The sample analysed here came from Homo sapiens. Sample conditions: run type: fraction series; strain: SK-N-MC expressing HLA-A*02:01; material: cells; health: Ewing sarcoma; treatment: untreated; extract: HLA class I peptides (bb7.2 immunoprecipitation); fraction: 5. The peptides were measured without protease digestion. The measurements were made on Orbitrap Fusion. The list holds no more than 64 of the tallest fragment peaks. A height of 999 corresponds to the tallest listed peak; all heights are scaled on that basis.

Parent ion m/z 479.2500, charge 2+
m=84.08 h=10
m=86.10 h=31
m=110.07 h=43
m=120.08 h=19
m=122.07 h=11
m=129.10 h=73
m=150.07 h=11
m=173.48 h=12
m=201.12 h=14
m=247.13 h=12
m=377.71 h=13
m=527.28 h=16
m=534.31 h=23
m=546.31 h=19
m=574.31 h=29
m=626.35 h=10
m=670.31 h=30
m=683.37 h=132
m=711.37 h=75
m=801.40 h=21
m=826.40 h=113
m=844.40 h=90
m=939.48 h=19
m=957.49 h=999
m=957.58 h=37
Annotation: 247.13 (y2) | 801.40 (y7) | 574.31 (b6) | 711.37 (b7) | 826.40 (b8) | 129.10 (a2) | 546.31 (a6) | 683.37 (a7) | 957.49 (prec) | 86.10 (immonium L/I) | 110.07 (immonium H) | 120.08 (immonium F)
Peptide: GVFRGGHDI [99%]
Chemical formula: C42H64N14O12 | Calculated monoisotopic mass: 956.4828 Da | Error: +2.7 ppm | Backbone bonds with an ion: 4 of 8 | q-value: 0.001 | Protein match: Coatomer subunit gamma-1 (COPG1, Q9Y678) | Protein positions: 832-840 | Residues whose order the peaks leave open: G1-V2, F3-G6